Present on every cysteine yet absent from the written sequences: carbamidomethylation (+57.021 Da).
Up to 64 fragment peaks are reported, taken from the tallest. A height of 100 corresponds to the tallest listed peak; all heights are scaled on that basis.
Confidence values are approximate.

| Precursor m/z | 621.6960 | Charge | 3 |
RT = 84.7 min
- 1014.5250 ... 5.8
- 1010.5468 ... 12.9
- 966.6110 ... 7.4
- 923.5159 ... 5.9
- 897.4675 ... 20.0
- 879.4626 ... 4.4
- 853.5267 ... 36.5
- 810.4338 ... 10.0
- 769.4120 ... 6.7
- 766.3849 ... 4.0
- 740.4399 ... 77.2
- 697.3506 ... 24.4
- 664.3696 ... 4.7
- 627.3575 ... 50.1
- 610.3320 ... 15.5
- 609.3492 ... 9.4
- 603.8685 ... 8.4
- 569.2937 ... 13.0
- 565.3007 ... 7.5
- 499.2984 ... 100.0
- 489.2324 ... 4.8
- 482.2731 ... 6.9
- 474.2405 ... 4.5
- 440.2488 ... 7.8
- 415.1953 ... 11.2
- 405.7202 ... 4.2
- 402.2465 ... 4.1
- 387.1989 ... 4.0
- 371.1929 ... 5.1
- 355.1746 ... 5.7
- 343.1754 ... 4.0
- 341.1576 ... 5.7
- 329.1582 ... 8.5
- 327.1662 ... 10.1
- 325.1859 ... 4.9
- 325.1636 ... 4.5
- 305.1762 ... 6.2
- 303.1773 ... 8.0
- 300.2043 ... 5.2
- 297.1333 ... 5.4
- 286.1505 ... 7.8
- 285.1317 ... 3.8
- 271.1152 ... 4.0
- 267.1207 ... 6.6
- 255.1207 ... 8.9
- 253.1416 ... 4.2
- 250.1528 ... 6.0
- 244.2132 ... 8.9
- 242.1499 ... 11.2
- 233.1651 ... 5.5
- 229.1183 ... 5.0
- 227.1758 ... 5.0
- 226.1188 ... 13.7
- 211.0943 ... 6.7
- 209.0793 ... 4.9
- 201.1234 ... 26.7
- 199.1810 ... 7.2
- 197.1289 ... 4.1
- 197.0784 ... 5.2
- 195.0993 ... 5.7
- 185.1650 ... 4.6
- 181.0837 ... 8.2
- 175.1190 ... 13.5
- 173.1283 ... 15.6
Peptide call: ISPQTLEQLLIQPVQR
Match probability: 0.99
Mods: none | Theoretical neutral mass: 1862.0625 Da | Precursor mass error: +1.9 ppm | Intensity explained: 71% | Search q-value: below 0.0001 | Observed mass: 1862.066 Da
Interpreted peaks: 173.1283 = a2 | 175.1190 = y1 | 197.1289 = int PV | 199.1810 = int LL-CO | 201.1234 = b2 | 226.1188 = int PQ | 227.1758 = int LL | 242.1499 = int QL | 250.1528 = y4++ | 286.1505 = y2-NH3 | 303.1773 = y2 | 325.1859 = int QPV | 327.1662 = int PQT | 371.1929 = int LEQ | 402.2465 = y3 | 440.2488 = int PQTL | 482.2731 = y4-NH3 | 499.2984 = y4 | 569.2937 = int PQTLE | 610.3320 = y5-NH3 | 627.3575 = y5 | 697.3506 = int PQTLEQ | 740.4399 = y6 | 769.4120 = b7 | 853.5267 = y7 | 879.4626 = b8-H2O | 897.4675 = b8 | 966.6110 = y8 | 1010.5468 = b9

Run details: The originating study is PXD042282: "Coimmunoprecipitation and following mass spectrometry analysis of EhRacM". In terms of species, the sample is from Entamoeba histolytica HM-1:IMSS. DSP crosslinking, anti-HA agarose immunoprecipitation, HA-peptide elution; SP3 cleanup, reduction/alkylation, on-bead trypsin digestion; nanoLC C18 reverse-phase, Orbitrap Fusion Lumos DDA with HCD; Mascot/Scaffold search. The sample: strain: HM-1:IMSS; material: trophozoites; genotype: HA-EhRacM overexpression; treatment: DSP crosslinking; medium: BIS medium; extract: anti-HA co-immunoprecipitation eluate. The proteins underwent trypsin digestion. Source instrument: Orbitrap Fusion Lumos.